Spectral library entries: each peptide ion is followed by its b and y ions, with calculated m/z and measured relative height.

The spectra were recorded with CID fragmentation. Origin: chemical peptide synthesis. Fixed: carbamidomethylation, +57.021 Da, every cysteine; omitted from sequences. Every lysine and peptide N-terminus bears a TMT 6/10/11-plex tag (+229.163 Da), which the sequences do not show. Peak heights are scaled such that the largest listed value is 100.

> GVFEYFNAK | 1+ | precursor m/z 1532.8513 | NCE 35
447.313|22 y2
533.328|25 b3
561.356|44 y3
662.371|100 b4
708.424|56 y4
825.434|86 b5
871.488|78 y5
972.503|64 b6
1000.530|28 y6
1086.546|89 b7
1147.599|33 y7
1157.583|67 b8
1246.667|8 y8

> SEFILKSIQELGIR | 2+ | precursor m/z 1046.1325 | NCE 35
317.202|6 b1
345.224|7 y3
414.751|1 y7^2
446.245|43 b2
458.309|42 y4
587.351|19 y5
593.313|55 b3
632.389|16 b7^2
636.896|10 y9^2
688.931|10 b8^2
693.438|12 y10^2
706.397|53 b4
715.410|26 y6
749.980|7 y11^2
752.961|41 b9^2
817.482|50 b10^2
819.481|38 b5
823.514|63 y12^2
828.494|24 y7
874.024|31 b11^2
888.035|14 y13^2
902.535|54 b12^2
915.526|100 y8
959.077|43 b13^2
1176.739|53 b6
1263.771|19 b7
1272.784|61 y9
1376.855|12 b8
1385.868|60 y10
1498.952|24 y11
1504.914|20 b9
1633.957|35 b10
1646.020|23 y12
1747.041|11 b11
1775.063|9 y13
1804.062|10 b12
1917.146|28 b13

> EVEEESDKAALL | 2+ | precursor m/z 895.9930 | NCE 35
359.213|9 b1
430.276|2 y6^2
458.281|7 b2
587.324|12 b3
702.867|22 b8^2
716.366|12 b4
738.385|53 b9^2
744.518|43 y5
773.904|88 b10^2
830.446|100 b11^2
845.409|13 b5
859.545|3 y6
932.441|3 b6
946.577|9 y7
1047.468|51 b7
1075.620|8 y8
1204.662|8 y9
1333.705|6 y10
1432.773|7 y11
1546.800|2 b10

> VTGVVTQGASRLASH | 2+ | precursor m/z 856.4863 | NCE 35
314.146|2 y3
329.239|17 b1
427.230|3 y4
430.286|10 b2
487.308|20 b3
514.268|1 y10^2
583.331|4 y5
586.376|33 b4
613.336|2 y12^2
641.847|3 y13^2
643.375|16 b11^2
670.363|14 y6
685.445|36 b5
692.371|4 y14^2
699.917|22 b12^2
735.435|48 b13^2
741.400|8 y7
778.952|100 b14^2
786.492|13 b6
798.422|34 y8
914.551|11 b7
926.480|8 y9
971.572|8 b8
1027.528|27 y10
1042.609|9 b9
1126.596|29 y11
1129.641|8 b10
1225.665|6 y12
1282.686|18 y13
1285.743|4 b11
1383.734|37 y14
1398.827|4 b12
1469.864|6 b13
1556.896|25 b14